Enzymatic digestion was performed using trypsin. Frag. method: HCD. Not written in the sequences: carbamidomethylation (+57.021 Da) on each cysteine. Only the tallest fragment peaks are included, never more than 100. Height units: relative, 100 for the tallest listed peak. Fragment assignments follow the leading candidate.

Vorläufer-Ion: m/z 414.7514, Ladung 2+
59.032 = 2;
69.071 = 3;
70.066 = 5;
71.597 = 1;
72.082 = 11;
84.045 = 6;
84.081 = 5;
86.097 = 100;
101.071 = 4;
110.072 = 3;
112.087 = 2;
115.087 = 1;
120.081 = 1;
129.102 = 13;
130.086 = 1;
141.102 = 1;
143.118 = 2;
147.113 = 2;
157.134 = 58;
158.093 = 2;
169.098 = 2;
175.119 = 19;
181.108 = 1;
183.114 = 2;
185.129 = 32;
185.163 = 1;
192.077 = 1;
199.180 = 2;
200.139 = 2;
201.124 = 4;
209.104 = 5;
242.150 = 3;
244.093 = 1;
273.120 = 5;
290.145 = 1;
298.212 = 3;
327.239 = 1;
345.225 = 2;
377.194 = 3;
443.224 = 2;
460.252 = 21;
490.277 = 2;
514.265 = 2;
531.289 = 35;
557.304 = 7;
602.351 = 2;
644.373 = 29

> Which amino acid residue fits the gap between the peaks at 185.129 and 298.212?
gap=113.083; residue=leucine or isoleucine (L/I); residue mass=113.084

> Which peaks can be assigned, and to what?
m/z 86.10: imm. L/I
m/z 157.13: a2
m/z 531.29: y5
m/z 185.13: b2
m/z 644.37: y6
m/z 460.25: y4
m/z 175.12: y1
m/z 273.12: y2-NH3
m/z 298.21: b3
m/z 242.15: int(IAG)
m/z 158.09: y1-NH3
m/z 112.09: imm. R-NH3
m/z 514.27: y5-NH3
m/z 443.22: y4-NH3
m/z 290.15: y2

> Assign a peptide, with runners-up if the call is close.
{"AIIAGIDR": "very high, 98%"}